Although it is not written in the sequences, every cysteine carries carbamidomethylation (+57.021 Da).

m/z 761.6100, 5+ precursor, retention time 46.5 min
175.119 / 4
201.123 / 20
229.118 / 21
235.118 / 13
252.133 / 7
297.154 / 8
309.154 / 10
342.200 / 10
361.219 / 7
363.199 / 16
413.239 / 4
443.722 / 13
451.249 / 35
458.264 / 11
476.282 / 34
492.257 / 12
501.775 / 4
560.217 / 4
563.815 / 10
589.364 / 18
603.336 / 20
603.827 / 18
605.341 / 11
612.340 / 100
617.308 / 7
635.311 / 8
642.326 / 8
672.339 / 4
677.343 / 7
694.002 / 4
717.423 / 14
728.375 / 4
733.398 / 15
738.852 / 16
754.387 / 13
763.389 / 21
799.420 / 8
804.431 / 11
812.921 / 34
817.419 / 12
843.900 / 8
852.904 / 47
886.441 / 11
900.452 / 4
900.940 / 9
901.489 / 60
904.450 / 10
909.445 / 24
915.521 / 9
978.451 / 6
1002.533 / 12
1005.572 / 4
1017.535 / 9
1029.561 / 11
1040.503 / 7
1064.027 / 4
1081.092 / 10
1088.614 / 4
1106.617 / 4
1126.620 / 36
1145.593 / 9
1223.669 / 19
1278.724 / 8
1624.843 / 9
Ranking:
- DLLAEQQPHHLATAVPLTPRVN(deam)INTATPAQLMSVR | toss-up, 45%
- DLLAEQQPHHLATAVPLTPRVNIN(deam)TATPAQLMSVR | toss-up, 40%
Localization is not certain.
Organism: Homo sapiens | Precursor neutral mass: 3803.014 Da
Annotated peaks, assuming the first: {"175.119": "y1 +R", "361.219": "y3 +SV", "492.257": "y4 +M", "605.341": "y5 +L", "733.398": "y6 +Q", "804.431": "y7 +A", "901.489": "y8 +P", "451.249": "y8 2+", "1002.533": "y9 +T", "501.775": "y9 2+", "229.118": "b2 +DL", "342.200": "b3 +L", "413.239": "b4 +A", "677.343": "b12 2+", "763.389": "b14 2+ +TA", "1624.843": "b15 +V", "812.921": "b15 2+", "799.420": "y15-H2O 2+", "754.387": "b14-H2O 2+", "201.123": "a2", "235.118": "internal-PH", "297.154": "internal-PAQ"}

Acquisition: The sample material stems from Homo sapiens. Protease: trypsin. The method of fragmentation was HCD.